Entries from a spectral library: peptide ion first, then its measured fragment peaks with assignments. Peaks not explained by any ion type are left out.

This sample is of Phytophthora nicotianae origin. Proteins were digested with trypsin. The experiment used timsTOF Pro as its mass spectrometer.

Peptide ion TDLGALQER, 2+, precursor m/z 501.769
304.162 2 y2
369.181 2 b4-H2O
393.733 1 y7^2
414.213 1 y3-H2O
432.222 8 y3
440.214 1 b5-H2O
458.229 3 b5
545.307 22 y4
571.307 1 b6
599.323 1 y5-NH3
616.344 23 y5
655.360 1 y6-H2O
656.339 3 y6-NH3
673.366 100 y6
769.426 2 y7-NH3
786.452 51 y7
883.470 4 y8-H2O
901.478 15 y8
How sure: 0.99

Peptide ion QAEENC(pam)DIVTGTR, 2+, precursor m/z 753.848
333.192 2 y3
434.239 11 y4
458.190 2 b4
533.311 9 y5
555.207 3 b5-NH3
646.395 3 y6
729.247 6 b6-NH3
761.420 11 y7
844.281 4 b7-NH3
861.305 2 b7
935.468 7 y8
957.374 3 b8-NH3
974.393 1 b8
1049.508 7 y9
1073.455 2 b9
1161.541 2 y10-NH3
1178.548 8 y10
1307.588 3 y11
1506.686 100 parent
How sure: 0.90